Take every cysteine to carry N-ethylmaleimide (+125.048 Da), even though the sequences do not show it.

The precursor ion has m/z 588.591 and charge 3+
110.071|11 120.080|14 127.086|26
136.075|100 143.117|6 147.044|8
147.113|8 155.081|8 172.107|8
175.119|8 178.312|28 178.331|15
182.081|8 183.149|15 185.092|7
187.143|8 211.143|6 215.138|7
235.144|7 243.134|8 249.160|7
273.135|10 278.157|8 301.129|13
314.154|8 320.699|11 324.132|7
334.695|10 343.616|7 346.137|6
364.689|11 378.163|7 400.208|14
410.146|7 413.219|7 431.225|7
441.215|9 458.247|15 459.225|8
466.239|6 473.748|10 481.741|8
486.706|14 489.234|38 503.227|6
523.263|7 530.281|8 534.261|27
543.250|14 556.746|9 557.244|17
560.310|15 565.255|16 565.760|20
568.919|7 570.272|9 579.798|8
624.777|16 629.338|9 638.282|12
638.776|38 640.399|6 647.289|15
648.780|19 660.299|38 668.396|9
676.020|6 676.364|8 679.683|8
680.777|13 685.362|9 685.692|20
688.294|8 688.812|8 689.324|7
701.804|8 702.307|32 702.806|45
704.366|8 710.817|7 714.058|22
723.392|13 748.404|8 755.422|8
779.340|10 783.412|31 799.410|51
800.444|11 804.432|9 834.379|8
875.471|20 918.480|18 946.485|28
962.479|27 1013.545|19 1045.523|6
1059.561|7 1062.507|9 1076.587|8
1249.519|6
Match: unassigned

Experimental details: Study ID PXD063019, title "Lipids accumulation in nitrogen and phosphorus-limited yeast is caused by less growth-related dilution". The study covers Yarrowia lipolytica and Rhodotorula toruloides. The sample: strain: IFO0880; material: cells; method: label-free data-dependent acquisition, Orbitrap Fusion Lumos. Digestion of the proteins employed trypsin. Note that fragmentation was by HCD.